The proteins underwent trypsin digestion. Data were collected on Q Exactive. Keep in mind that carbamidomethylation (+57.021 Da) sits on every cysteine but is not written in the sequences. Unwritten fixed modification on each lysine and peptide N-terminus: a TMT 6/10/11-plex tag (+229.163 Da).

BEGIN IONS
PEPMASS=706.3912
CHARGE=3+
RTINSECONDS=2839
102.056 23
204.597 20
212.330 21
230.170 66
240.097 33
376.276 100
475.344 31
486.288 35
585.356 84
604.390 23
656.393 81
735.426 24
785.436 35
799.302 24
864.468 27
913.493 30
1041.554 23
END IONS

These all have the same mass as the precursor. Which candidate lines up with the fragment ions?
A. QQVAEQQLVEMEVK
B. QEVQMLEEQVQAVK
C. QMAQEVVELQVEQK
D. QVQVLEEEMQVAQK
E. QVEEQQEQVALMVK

QQVAEQQLVEMEVK, listed as A. The number of matched b and y ions is 11 for A, 2 for B, 1 for C, 2 for D and 2 for E.

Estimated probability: 99%
Assigned peaks: immonium E at 102.056, whole tag at 230.170, y1 at 376.276, y2 at 475.344, b2 at 486.288, b3 at 585.356, y3 at 604.390, b4 at 656.393, y4 at 735.426, b5 at 785.436, y5 at 864.468, b6 at 913.493, b7 at 1041.554